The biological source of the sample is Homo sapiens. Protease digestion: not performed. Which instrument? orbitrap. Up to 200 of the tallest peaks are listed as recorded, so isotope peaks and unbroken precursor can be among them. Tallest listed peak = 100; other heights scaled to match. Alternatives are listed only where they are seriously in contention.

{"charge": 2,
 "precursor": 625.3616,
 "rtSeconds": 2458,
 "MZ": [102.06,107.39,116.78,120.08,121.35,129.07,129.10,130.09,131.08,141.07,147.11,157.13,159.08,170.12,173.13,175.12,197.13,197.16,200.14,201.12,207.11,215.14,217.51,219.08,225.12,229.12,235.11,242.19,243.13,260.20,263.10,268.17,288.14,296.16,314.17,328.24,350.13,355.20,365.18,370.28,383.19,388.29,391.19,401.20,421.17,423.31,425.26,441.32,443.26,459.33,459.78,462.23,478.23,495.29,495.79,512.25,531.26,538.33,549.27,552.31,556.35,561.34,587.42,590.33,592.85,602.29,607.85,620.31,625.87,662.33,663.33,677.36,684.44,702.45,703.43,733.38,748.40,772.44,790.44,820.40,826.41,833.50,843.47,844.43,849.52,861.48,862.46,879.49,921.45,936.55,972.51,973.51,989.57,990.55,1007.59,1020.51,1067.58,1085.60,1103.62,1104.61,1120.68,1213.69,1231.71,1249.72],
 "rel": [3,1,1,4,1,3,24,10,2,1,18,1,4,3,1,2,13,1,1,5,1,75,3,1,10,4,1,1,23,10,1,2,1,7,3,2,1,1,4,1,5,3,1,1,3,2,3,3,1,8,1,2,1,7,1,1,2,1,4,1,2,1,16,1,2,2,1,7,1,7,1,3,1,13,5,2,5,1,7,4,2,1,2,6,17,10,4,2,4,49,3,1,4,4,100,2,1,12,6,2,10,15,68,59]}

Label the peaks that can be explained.
147.11 y1 +K; 260.20 y2 +L; 388.29 y3 +K; 459.33 y4 +A; 587.42 y5 +K; 702.45 y6 +D; 849.52 y7 +F; 425.26 y7^2; 936.55 y8 +S; 1007.59 y9 +A; 1120.68 y10 +I; 243.13 b2 +EI; 314.17 b3 +A; 401.20 b4 +S; 1103.62 b10; 552.31 b10^2; 129.10 y1-H2O; 130.09 y1-NH3; 242.19 y2-H2O; 370.28 y3-H2O; 441.32 y4-H2O; 684.44 y6-H2O; 459.78 y8-H2O^2; 989.57 y9-H2O; 990.55 y9-NH3; 495.29 y9-H2O^2; 225.12 b2-H2O; 296.16 b3-H2O; 383.19 b4-H2O; 844.43 b8-H2O; 972.51 b9-H2O; 1085.60 b10-H2O; 102.06 a1; 215.14 a2; 1249.72 prec; 131.08 int AS-CO; 141.07 int AS-H2O; 159.08 int AS; 200.14 int KA; 207.11 int SF-CO; 235.11 int SF; 263.10 int FD; 328.24 int KAK; 350.13 int SFD; 421.17 int ASFD; 443.26 int DKAK; 462.23 int FDKA; 478.23 int SFDK; 120.08 immonium F; 495.79 y9-H2O^2 M+1; 973.51 b9-H2O M+1

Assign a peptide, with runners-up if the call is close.
EIASFDKAKLK (confident)

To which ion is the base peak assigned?
The identity of the m/z 1007.59 peak is y9: the last 9 residues (ASFDKAKLK), charge 1+.

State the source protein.
Thymosin beta-10 (TMSB10, P63313), residues 9 to 19.

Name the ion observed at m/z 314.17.
m/z 314.17 is assigned as b3, that is, the first 3 residues (EIA), charge 1+.